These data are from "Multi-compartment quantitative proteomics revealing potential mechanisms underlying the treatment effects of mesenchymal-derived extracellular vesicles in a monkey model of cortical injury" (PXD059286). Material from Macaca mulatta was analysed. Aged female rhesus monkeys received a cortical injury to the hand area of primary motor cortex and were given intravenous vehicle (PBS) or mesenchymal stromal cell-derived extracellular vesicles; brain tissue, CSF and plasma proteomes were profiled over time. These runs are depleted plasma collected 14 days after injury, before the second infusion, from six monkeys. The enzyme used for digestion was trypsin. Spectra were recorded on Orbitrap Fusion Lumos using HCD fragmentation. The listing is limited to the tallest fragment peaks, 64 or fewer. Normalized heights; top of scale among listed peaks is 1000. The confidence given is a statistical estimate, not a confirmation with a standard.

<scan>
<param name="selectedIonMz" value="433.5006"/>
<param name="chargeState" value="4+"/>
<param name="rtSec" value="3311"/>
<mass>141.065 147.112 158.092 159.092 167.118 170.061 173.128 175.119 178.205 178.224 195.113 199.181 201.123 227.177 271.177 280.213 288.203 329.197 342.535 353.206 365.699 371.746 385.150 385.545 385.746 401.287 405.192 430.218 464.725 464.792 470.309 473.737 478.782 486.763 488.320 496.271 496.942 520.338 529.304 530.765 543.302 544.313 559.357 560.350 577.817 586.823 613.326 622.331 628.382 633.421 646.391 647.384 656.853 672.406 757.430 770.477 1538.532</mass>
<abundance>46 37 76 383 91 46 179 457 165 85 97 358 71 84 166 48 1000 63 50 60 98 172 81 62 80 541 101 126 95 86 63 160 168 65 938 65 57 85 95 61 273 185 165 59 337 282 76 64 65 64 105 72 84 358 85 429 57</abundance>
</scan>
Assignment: IIHRIHWESASLLR (confidence 0.99)
Modified residues: none
Calculated monoisotopic mass: 1729.9740 Da
Precursor mass error: -0.4 ppm
Matched intensity: 72%
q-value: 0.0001
Measured neutral mass: 1729.973 Da
Order taken from the database: H3-R4
Ions assigned:
288.203 y2
488.320 y4
401.287 y3
175.119 y1
770.477 b6
159.092 Imm-W
199.181 a2
577.817 b9-H2O(2+)
586.823 b9(2+)
543.302 b8(2+)
544.313 internal-HRIH
173.128 internal-SL-CO
478.782 b7(2+)
271.177 y2-NH3
559.357 y5
646.391 y6
757.430 y7-H2O
520.338 b4
656.853 b11-H2O(2+)
227.177 b2
385.746 b6(2+)
613.326 b10-H2O(2+)
158.092 y1-NH3
201.123 internal-SL
628.382 y6-H2O
633.421 b5
622.331 b10(2+)
470.309 y4-H2O